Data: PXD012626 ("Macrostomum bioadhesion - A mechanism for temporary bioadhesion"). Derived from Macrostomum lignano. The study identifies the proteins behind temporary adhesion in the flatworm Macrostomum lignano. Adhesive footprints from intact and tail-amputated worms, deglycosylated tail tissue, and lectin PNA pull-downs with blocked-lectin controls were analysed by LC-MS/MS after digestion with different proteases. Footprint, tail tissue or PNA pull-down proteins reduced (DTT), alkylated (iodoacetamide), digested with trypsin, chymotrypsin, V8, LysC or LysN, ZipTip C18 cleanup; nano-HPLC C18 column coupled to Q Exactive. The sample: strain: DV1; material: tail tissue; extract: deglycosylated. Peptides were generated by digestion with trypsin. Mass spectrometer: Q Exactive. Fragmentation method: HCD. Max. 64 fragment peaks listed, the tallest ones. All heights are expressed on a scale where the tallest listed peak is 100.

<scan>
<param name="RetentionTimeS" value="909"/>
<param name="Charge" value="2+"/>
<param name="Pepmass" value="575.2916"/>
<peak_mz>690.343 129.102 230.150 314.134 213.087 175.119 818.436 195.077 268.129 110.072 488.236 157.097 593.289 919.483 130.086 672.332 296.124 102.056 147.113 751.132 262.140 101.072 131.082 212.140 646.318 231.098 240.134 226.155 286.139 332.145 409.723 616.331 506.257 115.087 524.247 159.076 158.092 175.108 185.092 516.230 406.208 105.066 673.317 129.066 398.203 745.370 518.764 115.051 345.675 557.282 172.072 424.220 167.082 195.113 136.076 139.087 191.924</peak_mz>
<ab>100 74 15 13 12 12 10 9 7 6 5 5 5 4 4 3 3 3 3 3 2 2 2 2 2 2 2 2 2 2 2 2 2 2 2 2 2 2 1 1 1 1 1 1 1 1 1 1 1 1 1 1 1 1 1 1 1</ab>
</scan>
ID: [Acetyl]-STTKPSTTER
ID confidence: confident, 99%
Mods: acetylation on the N-terminus | Theoretical neutral mass: 1148.5673 Da | Mass error: +1.1 ppm | Matched intensity: 61% | Cleavages seen: 7 of 9 | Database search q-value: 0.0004 | Neutral mass: 1148.569 Da
What each peak is:
102.056 a(1)
157.097 int PS-CO
158.092 y(1)-NH3
167.082 int PS-H2O
175.119 y(1)
185.092 int PS
212.140 int TK-H2O
213.087 b(2)-H2O
226.155 int KP
230.150 int TK
231.098 b(2)
268.129 int PST-H2O
286.139 int PST
314.134 b(3)-H2O
332.145 b(3)
345.675 y(6)++
409.723 y(7)++
488.236 b(9)++
506.257 y(4)
516.230 int PSTTE
593.289 y(5)
672.332 y(6)-H2O
673.317 y(6)-NH3
690.343 y(6)
745.370 b(7)
818.436 y(7)
919.483 y(8)